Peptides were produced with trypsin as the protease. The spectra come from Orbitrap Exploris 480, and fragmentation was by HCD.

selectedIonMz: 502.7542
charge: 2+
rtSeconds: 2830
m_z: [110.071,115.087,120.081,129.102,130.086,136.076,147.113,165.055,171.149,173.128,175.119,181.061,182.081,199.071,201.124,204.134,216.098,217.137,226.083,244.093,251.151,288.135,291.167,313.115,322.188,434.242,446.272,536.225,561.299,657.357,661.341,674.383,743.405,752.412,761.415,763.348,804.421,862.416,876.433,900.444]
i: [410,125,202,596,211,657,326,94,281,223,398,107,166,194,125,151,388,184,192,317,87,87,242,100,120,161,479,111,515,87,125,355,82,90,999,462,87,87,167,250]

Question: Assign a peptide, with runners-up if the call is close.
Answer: NESLDSALR (99%)

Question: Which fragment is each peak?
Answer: y1 = 175.119, a2 = 216.098, b2-H2O = 226.083, b2 = 244.093, b3-H2O = 313.115, y4 = 446.272, y5 = 561.299, y6-NH3 = 657.357, y6 = 674.383, y7-H2O = 743.405, y7 = 761.415

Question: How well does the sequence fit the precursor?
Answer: Using the theoretical m/z of 502.7540, one obtains an error of +0.4 ppm.